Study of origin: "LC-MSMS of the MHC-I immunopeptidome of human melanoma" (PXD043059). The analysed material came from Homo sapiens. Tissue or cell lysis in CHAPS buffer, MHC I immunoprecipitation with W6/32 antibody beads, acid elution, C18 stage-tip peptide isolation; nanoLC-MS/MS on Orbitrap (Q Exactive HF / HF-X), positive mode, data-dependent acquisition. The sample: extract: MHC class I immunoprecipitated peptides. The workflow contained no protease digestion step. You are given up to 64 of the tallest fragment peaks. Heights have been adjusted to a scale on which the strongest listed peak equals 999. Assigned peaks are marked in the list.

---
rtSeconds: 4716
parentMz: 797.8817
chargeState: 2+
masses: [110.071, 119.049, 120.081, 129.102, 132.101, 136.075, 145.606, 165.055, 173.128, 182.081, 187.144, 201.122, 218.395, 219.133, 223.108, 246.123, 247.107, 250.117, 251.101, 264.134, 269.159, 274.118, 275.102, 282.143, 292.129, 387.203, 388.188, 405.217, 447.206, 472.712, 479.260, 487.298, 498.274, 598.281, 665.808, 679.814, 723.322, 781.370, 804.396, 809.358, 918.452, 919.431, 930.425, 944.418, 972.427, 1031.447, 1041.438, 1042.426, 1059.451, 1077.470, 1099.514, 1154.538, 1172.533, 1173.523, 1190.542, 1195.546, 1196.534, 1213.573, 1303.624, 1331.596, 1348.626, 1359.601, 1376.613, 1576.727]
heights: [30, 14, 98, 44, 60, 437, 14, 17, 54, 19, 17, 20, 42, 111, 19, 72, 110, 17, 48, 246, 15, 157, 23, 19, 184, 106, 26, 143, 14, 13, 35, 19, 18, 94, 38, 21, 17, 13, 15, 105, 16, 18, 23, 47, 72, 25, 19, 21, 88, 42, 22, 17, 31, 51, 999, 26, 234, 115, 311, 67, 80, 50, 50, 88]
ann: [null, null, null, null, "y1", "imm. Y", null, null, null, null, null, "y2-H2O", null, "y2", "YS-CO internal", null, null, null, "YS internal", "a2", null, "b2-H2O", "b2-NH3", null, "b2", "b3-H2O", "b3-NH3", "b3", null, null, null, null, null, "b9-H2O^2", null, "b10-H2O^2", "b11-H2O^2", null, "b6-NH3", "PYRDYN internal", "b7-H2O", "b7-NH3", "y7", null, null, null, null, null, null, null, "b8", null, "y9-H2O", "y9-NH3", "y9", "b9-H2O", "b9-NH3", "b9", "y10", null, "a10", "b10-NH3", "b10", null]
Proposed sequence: QYLPYRDYNYSL
ID confidence: 99%
Not ruled out: none close
PTMs: none; Mass error: +1.6 ppm; Share of listed intensity explained: 76%; Neutral mass: 1593.749 Da; Residues the ladder does not order: Q1-Y2, P4-Y5, R6-Y8